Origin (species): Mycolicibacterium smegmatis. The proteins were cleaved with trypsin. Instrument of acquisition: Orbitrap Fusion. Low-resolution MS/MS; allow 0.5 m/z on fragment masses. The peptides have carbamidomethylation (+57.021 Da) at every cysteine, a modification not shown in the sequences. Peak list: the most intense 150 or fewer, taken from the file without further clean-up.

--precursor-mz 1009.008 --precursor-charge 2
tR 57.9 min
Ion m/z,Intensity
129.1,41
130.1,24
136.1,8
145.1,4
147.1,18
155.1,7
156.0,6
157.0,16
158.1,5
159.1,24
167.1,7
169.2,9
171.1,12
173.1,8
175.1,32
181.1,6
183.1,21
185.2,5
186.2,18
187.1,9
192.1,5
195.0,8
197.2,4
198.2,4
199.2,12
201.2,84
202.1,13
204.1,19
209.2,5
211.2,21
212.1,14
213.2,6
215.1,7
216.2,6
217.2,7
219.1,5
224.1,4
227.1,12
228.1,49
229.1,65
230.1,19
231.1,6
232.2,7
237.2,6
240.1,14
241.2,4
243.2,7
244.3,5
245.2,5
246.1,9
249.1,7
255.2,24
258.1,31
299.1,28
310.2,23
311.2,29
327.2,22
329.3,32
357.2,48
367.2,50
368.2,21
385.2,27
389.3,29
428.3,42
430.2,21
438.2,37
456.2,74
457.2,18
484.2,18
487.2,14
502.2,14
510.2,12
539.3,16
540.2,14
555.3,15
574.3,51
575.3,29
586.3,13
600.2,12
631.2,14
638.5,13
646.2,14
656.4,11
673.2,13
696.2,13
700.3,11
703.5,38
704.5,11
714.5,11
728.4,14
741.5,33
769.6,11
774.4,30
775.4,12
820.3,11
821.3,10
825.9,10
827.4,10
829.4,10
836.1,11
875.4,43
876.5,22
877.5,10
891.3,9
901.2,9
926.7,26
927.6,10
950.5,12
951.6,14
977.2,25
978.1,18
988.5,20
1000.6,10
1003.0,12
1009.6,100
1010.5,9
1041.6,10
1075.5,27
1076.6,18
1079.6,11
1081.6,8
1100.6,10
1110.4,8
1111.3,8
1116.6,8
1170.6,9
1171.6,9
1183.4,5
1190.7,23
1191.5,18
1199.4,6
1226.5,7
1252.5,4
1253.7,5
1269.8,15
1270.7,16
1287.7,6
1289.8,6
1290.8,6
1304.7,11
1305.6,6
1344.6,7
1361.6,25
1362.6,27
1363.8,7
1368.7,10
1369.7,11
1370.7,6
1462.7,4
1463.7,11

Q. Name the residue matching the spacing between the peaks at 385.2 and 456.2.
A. Taking the difference yields 71.0, in agreement with alanine (A), residue mass 71.0.

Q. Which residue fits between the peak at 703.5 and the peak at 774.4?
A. Gap 70.9: alanine (A), residue mass 71.0.

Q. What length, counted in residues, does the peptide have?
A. Length: 20 residues.

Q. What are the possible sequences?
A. EVVGAVTGNDSLTAEGQLEK (0.99)

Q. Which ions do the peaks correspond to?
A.
y1: 147.1
y3: 389.3
y5: 574.3
y6: 703.5
y7: 774.4
y8: 875.4
y9: 988.5
y10: 1075.5
y11: 1190.7
y12: 1304.7
y13: 1361.6
y14: 1462.7
b2: 229.1
b4: 385.2
b5: 456.2
b6: 555.3
b7: 656.4
b9: 827.4
y1-H2O: 129.1
y12-NH3: 1287.7
y13-NH3: 1344.6
b2-H2O: 211.2
b3-H2O: 310.2
b4-H2O: 367.2
b5-H2O: 438.2
a2: 201.2
a4: 357.2
a5: 428.3
b5 M+1: 457.2
y6 M+1: 704.5
y7 M+1: 775.4
y8 M+1: 876.5
y10 M+1: 1076.6
y11 M+1: 1191.5
y12 M+1: 1305.6
y13 M+1: 1362.6

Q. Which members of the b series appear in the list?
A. b2, b4, b5, b6, b7 and b9.

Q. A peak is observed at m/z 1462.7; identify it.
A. m/z 1462.7 is y14: the last 14 residues (TGNDSLTAEGQLEK), charge 1+.